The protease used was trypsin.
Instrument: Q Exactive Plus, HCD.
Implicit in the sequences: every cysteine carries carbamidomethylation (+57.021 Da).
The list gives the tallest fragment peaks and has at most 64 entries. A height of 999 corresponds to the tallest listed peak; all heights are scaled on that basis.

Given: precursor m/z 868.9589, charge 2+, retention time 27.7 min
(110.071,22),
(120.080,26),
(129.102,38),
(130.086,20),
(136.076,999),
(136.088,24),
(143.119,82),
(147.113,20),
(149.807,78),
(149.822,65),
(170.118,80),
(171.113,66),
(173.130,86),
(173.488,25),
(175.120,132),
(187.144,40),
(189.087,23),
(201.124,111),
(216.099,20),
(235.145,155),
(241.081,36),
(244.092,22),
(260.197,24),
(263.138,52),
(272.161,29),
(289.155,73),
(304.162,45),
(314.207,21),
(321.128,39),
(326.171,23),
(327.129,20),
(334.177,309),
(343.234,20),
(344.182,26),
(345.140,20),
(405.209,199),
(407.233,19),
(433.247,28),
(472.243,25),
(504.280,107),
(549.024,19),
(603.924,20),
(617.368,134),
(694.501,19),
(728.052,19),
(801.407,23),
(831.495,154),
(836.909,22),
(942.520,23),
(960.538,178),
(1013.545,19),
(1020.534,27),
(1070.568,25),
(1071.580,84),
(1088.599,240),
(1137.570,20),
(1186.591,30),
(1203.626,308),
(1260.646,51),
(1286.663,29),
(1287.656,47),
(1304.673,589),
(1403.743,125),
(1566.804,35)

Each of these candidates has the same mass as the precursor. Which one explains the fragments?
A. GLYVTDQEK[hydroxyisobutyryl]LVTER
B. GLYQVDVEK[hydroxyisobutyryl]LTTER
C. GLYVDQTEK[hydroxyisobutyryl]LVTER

A, sequence GLYVTDQEK[hydroxyisobutyryl]LVTER. Matching b and y ions: 15 for A, 7 for B and 13 for C.

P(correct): 0.90
Matched peaks:
175.120	y1 +R
304.162	y2 +E
405.209	y3 +T
504.280	y4 +V
617.368	y5 +L
831.495	y6 +K[hydroxyisobutyryl]
960.538	y7 +E
1088.599	y8 +Q
1203.626	y9 +D
1304.673	y10 +T
1403.743	y11 +V
1566.804	y12 +Y
171.113	b2 +GL
334.177	b3 +Y
433.247	b4 +V
942.520	y7-H2O
1071.580	y8-NH3
1186.591	y9-NH3
1286.663	y10-H2O
1287.656	y10-NH3
143.119	a2
173.130	VT-CO internal
201.124	VT internal
216.099	DQ-CO internal
235.145	YV-CO internal
244.092	DQ internal
263.138	YV internal
314.207	LVT internal
326.171	EK[hydroxyisobutyryl]-H2O internal
327.129	TDQ-H2O internal
344.182	EK[hydroxyisobutyryl] internal
345.140	TDQ internal
472.243	QEK[hydroxyisobutyryl] internal
136.076	immonium Y